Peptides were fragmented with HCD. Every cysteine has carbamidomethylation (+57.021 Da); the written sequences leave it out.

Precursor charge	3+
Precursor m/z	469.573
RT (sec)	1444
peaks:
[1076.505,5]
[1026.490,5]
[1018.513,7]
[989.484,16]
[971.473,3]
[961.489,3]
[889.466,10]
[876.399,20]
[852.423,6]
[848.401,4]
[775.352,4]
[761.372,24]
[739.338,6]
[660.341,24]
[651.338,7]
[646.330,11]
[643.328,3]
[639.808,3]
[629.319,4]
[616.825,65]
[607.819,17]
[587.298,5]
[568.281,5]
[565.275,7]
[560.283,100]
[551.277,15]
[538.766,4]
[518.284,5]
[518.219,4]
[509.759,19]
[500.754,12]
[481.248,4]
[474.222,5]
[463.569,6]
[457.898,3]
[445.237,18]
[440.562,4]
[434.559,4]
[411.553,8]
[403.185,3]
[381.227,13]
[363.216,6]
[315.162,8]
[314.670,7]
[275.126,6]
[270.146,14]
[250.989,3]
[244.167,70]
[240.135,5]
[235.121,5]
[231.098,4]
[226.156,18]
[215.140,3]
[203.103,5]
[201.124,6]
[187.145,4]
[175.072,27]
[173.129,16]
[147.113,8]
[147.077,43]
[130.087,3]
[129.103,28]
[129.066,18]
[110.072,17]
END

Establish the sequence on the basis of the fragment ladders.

From precursor m/z 469.573 and charge 3+, the neutral mass comes to 1405.697 Da.

y ions in order from the C-terminus, measured from water plus a proton (19.018):
y1 147.113: +128.095 = K
y2 244.167: +97.054 = P
y3 381.227: +137.060 = H
y4 518.284: +137.057 = H
y? 889.466: +371.182 = an unread stretch
y? 1018.513: +129.047 = E
MH+ exceeds the last y ion by 388.19, corresponding to an unread stretch

Here is the b series, read from the N-terminus and starting from a proton (1.007):
b2 175.072: +174.065 = maybe S + S
b? 761.372: +586.300 = an unread stretch
b? 1026.490: +265.118 = tentatively H + Q, order unknown
Step from the last b ion to MH+ less water: 362.20 = an unread stretch

The complement of y 1018.513 lies 214.13 from b 175.072: tentatively L/I + T, order unknown
The complement of y 889.466 lies 243.13 from b 761.372: tentatively D + K, or R + S, order unknown
The complement of y 518.284 lies 128.06 from b 761.372: Q

Partial sequence: <174.065><214.13>E<243.13>QHHPK.

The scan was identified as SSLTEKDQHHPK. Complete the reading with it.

Gap 174.065 -> SS (174.064)
Gap 214.13 -> LT (214.132)
Gap 243.13 -> KD (243.122)
The whole peptide comes to 1405.695 Da, against 1405.697 measured.

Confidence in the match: near certain, 99%
Ions assigned: {"Imm-H": 110.07, "y1-18": 129.10, "y1-17": 130.09, "a2": 147.08, "y1": 147.11, "internal SL-28": 173.13, "b2": 175.07, "internal LT-28": 187.15, "internal SL": 201.12, "internal TE-28": 203.10, "internal LT": 215.14, "y2-18": 226.16, "internal TE": 231.10, "internal HP": 235.12, "y2": 244.17, "b3-18": 270.15, "internal HH": 275.13, "b6-18^2": 314.67, "b6-17^2": 315.16, "y3-18": 363.22, "y3": 381.23, "internal QHH": 403.19, "y10^3": 411.55, "y11^3": 440.56, "y7^2": 445.24, "p-18^3": 463.57, "internal TEKD": 474.22, "y8-18^2": 500.75, "y8^2": 509.76, "y4": 518.28, "y9-18^2": 551.28, "y9^2": 560.28, "y10-18^2": 607.82, "y10^2": 616.83, "b6-17": 629.32, "y11-18^2": 651.34, "y11^2": 660.34, "b7": 761.37, "y7": 889.47, "y8": 1018.51, "b9": 1026.49}